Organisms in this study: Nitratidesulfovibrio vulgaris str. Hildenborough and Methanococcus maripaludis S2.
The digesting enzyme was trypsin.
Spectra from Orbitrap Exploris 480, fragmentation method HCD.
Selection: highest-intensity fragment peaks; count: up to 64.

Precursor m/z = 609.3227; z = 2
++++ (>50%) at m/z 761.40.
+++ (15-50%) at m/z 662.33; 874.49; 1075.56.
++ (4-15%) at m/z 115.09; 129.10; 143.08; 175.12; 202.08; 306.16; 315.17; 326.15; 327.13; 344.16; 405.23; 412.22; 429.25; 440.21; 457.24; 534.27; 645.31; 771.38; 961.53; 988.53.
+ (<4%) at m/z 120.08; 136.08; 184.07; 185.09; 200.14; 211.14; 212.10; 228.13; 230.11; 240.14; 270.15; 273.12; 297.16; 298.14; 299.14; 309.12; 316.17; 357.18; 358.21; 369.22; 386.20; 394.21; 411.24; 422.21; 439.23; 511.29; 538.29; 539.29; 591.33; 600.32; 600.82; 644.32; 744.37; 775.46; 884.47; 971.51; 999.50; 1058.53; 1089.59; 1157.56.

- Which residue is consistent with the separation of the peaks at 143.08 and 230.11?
  Subtraction gives 87.03, which matches the residue mass of serine (S) (87.03).

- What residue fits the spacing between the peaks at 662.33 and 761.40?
  For a gap of 99.07, the match is valine (V), with residue mass 99.07.

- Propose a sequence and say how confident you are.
  AASNIVQEVMR
Posterior probability: 99%
Other contenders: none close

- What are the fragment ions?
  115.09 a2, 143.08 b2, 175.12 y1, 184.07 internal SN-H2O, 200.14 internal NI-CO, 202.08 internal SN, 212.10 b3-H2O, 228.13 internal NI, 230.11 b3, 273.12 internal ASN, 297.16 internal SNI-H2O, 306.16 y2, 315.17 internal SNI, 326.15 b4-H2O, 327.13 b4-NH3, 344.16 b4, 357.18 internal VQE, 386.20 internal ASNI, 405.23 y3, 429.25 a5, 439.23 b5-H2O, 440.21 b5-NH3, 457.24 b5, 534.27 y4, 539.29 b6-NH3, 644.32 y5-H2O, 645.31 y5-NH3, 662.33 y5, 744.37 y6-NH3, 761.40 y6, 874.49 y7, 971.51 y8-NH3, 988.53 y8, 1058.53 y9-NH3, 1075.56 y9

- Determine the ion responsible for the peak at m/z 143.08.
  The peak at m/z 143.08 is b2: the first 2 residues (AA), charge 1+.

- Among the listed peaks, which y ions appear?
  y1, y2, y3, y4, y5, y6, y7, y8 and y9.